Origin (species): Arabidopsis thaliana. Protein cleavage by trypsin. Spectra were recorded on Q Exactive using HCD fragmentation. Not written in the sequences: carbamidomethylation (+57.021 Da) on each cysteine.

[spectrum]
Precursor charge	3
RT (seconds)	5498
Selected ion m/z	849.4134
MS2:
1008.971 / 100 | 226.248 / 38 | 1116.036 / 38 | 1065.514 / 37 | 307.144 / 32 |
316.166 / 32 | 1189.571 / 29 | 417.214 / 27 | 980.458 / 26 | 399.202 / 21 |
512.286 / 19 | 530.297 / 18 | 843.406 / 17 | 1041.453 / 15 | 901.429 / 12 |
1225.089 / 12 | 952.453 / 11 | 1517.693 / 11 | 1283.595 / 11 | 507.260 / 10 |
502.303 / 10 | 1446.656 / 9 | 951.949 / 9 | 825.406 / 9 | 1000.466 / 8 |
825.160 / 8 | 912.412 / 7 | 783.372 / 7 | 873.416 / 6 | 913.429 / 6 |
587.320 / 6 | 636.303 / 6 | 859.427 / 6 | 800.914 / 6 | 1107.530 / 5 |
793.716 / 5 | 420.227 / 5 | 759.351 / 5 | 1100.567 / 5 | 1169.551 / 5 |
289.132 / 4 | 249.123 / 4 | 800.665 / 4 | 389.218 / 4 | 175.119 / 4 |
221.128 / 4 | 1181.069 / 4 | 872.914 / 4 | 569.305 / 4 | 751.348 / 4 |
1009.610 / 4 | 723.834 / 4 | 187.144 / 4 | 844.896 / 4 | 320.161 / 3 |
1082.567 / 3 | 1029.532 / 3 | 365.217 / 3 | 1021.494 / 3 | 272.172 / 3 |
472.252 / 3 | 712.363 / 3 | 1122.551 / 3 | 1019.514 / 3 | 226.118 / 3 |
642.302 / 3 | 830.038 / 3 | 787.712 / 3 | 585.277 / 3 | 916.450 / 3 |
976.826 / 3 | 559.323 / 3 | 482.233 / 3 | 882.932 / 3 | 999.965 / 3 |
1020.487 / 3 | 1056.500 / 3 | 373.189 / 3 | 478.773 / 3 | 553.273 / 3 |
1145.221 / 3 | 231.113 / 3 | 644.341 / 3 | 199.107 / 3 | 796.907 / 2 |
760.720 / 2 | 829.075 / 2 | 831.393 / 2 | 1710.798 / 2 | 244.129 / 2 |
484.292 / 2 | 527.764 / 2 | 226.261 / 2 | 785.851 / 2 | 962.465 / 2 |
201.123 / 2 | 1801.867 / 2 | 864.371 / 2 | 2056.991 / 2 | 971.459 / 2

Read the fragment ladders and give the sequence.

With a charge of 3+, the precursor at m/z 849.4134 amounts to 2545.218 Da as a neutral molecule.

Here is the y series, read from the C-terminus and starting from water plus a proton (19.018):
y2 307.144: +288.126 = possibly C(+57.02) + K (order not shown)
y3 420.227: +113.083 = L/I
y4 507.260: +87.033 = S
y5 636.303: +129.043 = E
y6 783.372: +147.069 = F
y7 912.412: +129.040 = E
y8 1041.453: +129.041 = E
y9 1169.551: +128.098 = K
y10 1283.595: +114.044 = N
y11 1446.656: +163.061 = Y
y12 1517.693: +71.037 = A
From the end of the y ladder to the whole peptide (MH+): 1028.53 = a gap, left open

b series, read from the N-terminus, starting from a proton (1.007):
b(n) 316.166: +315.159 = a gap, left open
b(n) 417.214: +101.048 = T
b(n) 530.297: +113.083 = L/I
b(n) 587.320: +57.023 = G
b(n) 644.341: +57.021 = G
b(n) 859.427: +215.086 = possibly N + T, or Q + S (order not shown)
b(n) 916.450: +57.023 = G
b(n) 1029.532: +113.082 = L/I
b(n) 1100.567: +71.035 = A

Combined: [315.159 Da]TLGG[215.086 Da]GLAYNKEEFESL[288.126 Da]. These steps give only the mass of each gap. Any L could be I.

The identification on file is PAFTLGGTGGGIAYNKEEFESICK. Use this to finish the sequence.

Gap 315.159 -> PAF (315.158)
Gap 215.086 -> TGG (215.091)
Gap 288.126 -> C(+57.02)K (288.126)
The whole peptide comes to 2545.216 Da, against 2545.218 measured.

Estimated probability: 0.99
Annotation: int SI at 201.123 | int FT-CO at 221.128 | int FT-H2O at 231.113 | int FT at 249.123 | y2-H2O at 289.132 | y2 at 307.144 | b3 at 316.166 | int AFT at 320.161 | a4 at 389.218 | b4-H2O at 399.202 | b4 at 417.214 | y3 at 420.227 | a5 at 502.303 | y4 at 507.260 | b5-H2O at 512.286 | b5 at 530.297 | a6 at 559.323 | b6-H2O at 569.305 | y9²⁺ at 585.277 | b6 at 587.320 | y5 at 636.303 | y10²⁺ at 642.302 | b7 at 644.341 | y11²⁺ at 723.834 | y12²⁺ at 759.351 | y6 at 783.372 | precursor-H2O³⁺ at 843.406 | b10 at 859.427 | y15²⁺ at 872.914 | y15²⁺ 13C at 873.416 | y16²⁺ at 901.429 | y7 at 912.412 | b11 at 916.450 | y17²⁺ at 951.949 | y17²⁺ 13C at 952.453 | y18-H2O²⁺ at 971.459 | y18²⁺ at 980.458 | y19-H2O²⁺ at 999.965 | y19-NH3²⁺ at 1000.466 | y19²⁺ at 1008.971 | b20²⁺ at 1020.487 | b12 at 1029.532 | y8 at 1041.453 | y20-H2O²⁺ at 1056.500 | y20²⁺ at 1065.514 | b13-H2O at 1082.567 | b13 at 1100.567 | y21-NH3²⁺ at 1107.530 | y21²⁺ at 1116.036 | y9 at 1169.551 | y22²⁺ at 1189.571 | y23²⁺ at 1225.089 | y10 at 1283.595 | y11 at 1446.656 | y12 at 1517.693